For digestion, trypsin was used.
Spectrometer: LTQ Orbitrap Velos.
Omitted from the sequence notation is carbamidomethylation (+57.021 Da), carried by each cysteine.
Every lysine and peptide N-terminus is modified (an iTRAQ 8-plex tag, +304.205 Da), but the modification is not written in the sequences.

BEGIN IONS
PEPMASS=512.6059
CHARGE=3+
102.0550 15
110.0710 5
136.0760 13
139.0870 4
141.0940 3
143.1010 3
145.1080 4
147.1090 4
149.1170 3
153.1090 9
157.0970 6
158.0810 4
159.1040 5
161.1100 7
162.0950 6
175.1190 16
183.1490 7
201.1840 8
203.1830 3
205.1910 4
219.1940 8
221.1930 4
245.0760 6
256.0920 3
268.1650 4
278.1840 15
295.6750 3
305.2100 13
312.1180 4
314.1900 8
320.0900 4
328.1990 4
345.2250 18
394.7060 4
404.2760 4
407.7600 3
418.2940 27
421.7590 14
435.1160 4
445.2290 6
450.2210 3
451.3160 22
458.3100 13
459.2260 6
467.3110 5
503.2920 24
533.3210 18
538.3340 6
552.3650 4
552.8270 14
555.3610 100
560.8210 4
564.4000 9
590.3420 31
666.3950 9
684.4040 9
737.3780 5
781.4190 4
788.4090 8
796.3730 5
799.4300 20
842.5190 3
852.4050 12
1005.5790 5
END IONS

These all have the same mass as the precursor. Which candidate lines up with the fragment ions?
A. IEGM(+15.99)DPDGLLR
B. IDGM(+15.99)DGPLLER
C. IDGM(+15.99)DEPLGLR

C - IDGM(+15.99)DEPLGLR.

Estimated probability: 0.99
Assignments:
* 102.0550 = E immonium
* 175.1190 = y1
* 245.0760 = internal DE
* 268.1650 = internal PLG
* 278.1840 = y5^2
* 305.2100 = whole tag
* 320.0900 = internal DGM(+15.99)
* 328.1990 = y3-NH3
* 345.2250 = y3
* 418.2940 = b1
* 435.1160 = internal DGM(+15.99)D
* 458.3100 = y4
* 533.3210 = b2
* 538.3340 = y5-NH3
* 555.3610 = y5
* 590.3420 = b3
* 666.3950 = y6-H2O
* 684.4040 = y6
* 737.3780 = b4
* 781.4190 = y7-H2O
* 788.4090 = b5-CH4SO
* 799.4300 = y7
* 852.4050 = b5